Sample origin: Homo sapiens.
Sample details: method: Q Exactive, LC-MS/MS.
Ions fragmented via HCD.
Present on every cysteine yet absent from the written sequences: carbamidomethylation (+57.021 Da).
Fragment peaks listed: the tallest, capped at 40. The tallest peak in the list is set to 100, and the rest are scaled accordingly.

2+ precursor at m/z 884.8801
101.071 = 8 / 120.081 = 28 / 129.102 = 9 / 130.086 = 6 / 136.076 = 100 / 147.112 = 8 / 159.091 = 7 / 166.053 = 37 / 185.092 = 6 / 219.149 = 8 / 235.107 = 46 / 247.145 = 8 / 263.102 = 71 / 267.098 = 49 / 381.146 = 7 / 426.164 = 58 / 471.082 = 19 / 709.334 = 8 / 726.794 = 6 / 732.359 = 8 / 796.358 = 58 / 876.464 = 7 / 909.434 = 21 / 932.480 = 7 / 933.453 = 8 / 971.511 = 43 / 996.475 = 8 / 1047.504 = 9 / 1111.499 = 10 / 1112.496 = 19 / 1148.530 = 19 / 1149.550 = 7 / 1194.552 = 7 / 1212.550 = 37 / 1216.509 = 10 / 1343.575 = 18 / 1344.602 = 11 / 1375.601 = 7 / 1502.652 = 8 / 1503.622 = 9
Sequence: DFYMTDSISRASQTM[Oxidation] [high, 99%]
Modifications: oxidation on M15
Theoretical neutral mass: 1767.7444 Da
Error: +0.7 ppm
Neutral mass: 1767.746 Da
Assigned peaks: {"101.071": "Q immonium", "120.081": "F immonium", "136.076": "Y immonium", "166.053": "y1", "235.107": "a2", "263.102": "b2", "267.098": "y2", "426.164": "b3", "709.334": "y6", "732.359": "y7-CH4SO", "796.358": "y7", "909.434": "y8", "932.480": "y9-CH4SO", "996.475": "y9", "1047.504": "y10-CH4SO", "1111.499": "y10", "1194.552": "y11-H2O", "1212.550": "y11", "1216.509": "b10", "1343.575": "y12", "1502.652": "b13"}